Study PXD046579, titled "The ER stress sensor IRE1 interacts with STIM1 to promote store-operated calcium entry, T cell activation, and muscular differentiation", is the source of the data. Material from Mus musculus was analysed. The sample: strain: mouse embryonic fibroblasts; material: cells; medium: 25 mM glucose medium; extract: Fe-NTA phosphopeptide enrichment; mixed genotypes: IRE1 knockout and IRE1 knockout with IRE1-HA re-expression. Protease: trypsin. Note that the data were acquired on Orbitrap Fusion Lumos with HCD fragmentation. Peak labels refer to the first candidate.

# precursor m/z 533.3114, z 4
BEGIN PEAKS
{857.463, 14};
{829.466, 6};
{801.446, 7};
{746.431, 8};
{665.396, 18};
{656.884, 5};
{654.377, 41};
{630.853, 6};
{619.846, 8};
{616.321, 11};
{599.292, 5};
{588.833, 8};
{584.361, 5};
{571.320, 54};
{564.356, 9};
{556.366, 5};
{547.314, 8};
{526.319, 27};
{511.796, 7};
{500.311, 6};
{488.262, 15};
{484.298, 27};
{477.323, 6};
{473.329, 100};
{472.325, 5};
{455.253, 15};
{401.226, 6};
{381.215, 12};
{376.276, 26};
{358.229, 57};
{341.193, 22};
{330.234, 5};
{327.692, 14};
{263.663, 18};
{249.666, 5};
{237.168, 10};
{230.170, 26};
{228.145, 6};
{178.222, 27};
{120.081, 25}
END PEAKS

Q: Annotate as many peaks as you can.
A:
376.28 → y1
473.33 → y2
237.17 → y2^2
665.40 → y10^2
358.23 → b1
526.32 → b3
654.38 → b4
801.45 → b5
571.32 → b8^2
619.85 → b9^2
584.36 → y3-NH3
656.88 → y10-NH3^2
330.23 → a1
341.19 → internal PSR
488.26 → internal FPSR
120.08 → immonium F
230.17 → whole tag

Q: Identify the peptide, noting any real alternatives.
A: [+229.1629]-QPAQFPSRPPPPQPK[+229.1629] (99%)